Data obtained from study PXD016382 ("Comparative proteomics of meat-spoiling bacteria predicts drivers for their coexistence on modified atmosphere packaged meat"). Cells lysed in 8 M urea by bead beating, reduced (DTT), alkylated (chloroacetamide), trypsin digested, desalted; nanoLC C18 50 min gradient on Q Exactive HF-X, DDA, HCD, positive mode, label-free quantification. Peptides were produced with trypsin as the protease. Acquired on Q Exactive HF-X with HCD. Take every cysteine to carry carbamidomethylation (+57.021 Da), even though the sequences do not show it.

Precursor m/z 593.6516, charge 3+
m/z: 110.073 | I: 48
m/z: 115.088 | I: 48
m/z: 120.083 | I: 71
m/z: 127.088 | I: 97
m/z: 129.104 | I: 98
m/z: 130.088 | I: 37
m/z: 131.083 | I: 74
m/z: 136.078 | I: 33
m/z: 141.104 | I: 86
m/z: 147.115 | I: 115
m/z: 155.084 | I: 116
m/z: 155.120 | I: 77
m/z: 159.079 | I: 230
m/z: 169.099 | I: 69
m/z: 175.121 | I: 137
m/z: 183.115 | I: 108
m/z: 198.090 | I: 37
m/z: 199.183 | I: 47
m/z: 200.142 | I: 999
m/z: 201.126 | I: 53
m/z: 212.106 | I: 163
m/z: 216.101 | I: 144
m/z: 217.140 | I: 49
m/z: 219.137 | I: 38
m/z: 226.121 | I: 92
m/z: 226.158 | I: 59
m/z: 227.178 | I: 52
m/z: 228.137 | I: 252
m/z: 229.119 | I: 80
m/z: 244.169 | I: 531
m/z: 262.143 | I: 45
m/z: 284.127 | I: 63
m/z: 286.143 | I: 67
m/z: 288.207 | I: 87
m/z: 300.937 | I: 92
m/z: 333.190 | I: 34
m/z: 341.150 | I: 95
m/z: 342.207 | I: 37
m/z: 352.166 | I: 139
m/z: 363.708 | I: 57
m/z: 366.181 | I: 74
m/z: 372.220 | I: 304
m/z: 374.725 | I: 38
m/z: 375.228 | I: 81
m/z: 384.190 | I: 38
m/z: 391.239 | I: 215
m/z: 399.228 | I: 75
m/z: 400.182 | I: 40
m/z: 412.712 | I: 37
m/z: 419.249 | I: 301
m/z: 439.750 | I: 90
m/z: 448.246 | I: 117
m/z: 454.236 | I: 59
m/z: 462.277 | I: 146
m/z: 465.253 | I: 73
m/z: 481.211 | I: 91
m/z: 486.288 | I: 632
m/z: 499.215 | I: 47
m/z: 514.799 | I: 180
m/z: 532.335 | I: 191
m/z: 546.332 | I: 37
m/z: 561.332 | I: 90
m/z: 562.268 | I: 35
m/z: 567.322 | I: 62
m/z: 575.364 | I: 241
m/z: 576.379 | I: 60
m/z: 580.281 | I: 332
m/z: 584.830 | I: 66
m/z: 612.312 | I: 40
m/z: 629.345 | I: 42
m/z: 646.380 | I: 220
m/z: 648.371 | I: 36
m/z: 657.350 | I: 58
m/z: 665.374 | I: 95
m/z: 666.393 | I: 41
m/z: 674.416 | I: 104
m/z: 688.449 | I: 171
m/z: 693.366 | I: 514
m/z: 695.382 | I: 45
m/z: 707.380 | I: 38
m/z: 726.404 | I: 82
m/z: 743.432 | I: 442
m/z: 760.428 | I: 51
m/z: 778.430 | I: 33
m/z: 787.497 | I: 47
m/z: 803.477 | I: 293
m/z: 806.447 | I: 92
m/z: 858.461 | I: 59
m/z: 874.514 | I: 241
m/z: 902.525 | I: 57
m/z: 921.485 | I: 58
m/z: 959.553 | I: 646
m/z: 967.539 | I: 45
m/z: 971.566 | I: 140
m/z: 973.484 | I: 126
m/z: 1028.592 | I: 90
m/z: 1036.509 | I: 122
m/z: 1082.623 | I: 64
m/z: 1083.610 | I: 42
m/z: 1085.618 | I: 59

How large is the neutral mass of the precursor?
The value is 1777.933 Da, the product of (m/z − 1.00728) and 3.

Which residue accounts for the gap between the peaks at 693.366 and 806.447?
A gap of 113.081 fits leucine or isoleucine (L/I), residue mass 113.084.

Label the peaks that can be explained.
[(175.121, "y1 +R"), (288.207, "y2 +I"), (419.249, "y3 +M"), (532.335, "y4 +I"), (646.380, "y5 +N"), (743.432, "y6 +P"), (372.220, "y6(2+)"), (858.461, "y7 +D"), (973.484, "y8 +D"), (352.166, "b3 +VDH"), (465.253, "b4 +L"), (580.281, "b5 +D"), (693.366, "b6 +I"), (806.447, "b7 +I"), (921.485, "b8 +D"), (1036.509, "b9 +D"), (726.404, "y6-NH3"), (363.708, "y6-NH3(2+)"), (562.268, "b5-H2O"), (665.374, "a6"), (342.207, "LDI internal"), (366.181, "DHL internal"), (481.211, "DHLD internal"), (110.073, "H immonium")]

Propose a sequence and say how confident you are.
VDHLDIIDDPNIMIR [0.99]
Likely co-fragmented peptide: TGGPADILAFPK/2 at m/z 593.84, with y1 147.115, b2 159.079, b3 216.101, y2 244.169, y3 391.239, y4 462.277, y5 575.364, y6 688.449, y7 803.477, y8 874.514, y9 971.566, y10 1028.592, y11 1085.618